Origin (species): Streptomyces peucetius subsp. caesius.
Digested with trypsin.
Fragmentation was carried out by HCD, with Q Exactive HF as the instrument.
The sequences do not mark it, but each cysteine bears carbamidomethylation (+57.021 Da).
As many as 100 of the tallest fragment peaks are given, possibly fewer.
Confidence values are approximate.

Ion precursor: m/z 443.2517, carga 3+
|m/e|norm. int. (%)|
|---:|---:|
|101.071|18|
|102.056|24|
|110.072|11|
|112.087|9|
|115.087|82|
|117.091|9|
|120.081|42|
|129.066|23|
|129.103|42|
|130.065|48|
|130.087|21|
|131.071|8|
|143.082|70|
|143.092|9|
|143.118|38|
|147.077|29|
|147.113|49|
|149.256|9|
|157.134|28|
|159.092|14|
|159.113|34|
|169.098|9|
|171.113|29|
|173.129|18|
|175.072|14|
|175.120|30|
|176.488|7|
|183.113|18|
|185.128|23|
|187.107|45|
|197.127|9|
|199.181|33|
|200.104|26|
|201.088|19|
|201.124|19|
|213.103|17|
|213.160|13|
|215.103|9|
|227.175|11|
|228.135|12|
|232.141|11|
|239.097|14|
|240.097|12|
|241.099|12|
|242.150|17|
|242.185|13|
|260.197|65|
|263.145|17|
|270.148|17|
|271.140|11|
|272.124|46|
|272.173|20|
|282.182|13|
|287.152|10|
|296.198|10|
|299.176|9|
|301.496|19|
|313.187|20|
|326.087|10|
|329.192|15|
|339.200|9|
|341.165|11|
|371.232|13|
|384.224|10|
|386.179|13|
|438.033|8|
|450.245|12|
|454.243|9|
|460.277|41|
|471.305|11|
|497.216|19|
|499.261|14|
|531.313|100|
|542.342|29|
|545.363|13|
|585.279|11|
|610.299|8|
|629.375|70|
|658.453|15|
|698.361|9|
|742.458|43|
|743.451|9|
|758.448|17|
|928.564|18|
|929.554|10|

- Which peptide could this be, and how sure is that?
  IAQWAGAVAAEIK
Confidence in the match: near certain
Not ruled out: none

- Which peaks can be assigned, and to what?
  imm Q	101.071
imm E	102.056
y(1)-H2O	129.103
y(1)-NH3	130.087
y(1)	147.113
a(2)	157.134
imm W	159.092
b(2)	185.128
internal AGA	200.104
internal GAV	228.135
internal AVA	242.150
y(2)-H2O	242.185
y(2)	260.197
internal AAE	272.124
b(3)	313.187
y(3)-H2O	371.232
y(4)	460.277
b(4)	499.261
y(5)	531.313
b(6)-NH3	610.299
b(7)	698.361
y(8)	758.448

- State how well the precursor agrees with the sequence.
  Calc. m/z 443.2505, error +2.8 ppm.

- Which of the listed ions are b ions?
  b2, b3, b4 and b7.

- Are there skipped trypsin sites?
  No, none.

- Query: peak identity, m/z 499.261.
  m/z 499.261: b(4), the first 4 residues (IAQW), charge 1+.